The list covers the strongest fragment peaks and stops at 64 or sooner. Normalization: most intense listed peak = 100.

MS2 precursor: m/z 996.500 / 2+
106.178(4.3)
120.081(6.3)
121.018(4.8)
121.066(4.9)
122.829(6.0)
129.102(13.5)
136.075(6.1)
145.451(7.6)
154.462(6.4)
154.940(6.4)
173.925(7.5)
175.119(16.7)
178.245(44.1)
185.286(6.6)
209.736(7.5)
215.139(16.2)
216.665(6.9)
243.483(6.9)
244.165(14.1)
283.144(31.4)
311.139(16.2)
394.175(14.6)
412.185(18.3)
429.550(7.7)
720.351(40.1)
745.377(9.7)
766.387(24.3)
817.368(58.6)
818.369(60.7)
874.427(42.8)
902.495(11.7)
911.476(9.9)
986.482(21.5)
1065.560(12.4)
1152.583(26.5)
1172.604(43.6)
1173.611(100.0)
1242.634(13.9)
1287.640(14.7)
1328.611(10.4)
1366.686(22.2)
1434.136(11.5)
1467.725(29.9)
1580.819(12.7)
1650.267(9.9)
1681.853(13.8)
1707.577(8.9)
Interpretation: YFTLTDVSYEQTTAKPK
Confidence: 99%
Runners-up: nothing close
Mods: none | Intensity explained: 28% | Bond coverage: 8 of 16 | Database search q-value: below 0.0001 | Neutral mass: 1990.985 Da | Order not fixed by the main ion series: Y1-F2, D6-V7, E10-K15, P16-K17
Fragment matches:
mz,ion
120.08,immonium F
129.10,y1-H2O
136.08,immonium Y
244.17,y2
283.14,a2
311.14,b2
394.18,b3-H2O
412.19,b3
902.50,y8
1065.56,y9
1152.58,y10
1366.69,y12
1467.73,y13
1580.82,y14
1681.85,y15

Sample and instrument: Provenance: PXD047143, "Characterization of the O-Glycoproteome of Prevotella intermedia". Sampled organism(s): Prevotella intermedia ATCC 25611 = DSM 20706. Peptides were produced with trypsin as the protease. The measurements were made on Orbitrap Fusion Lumos.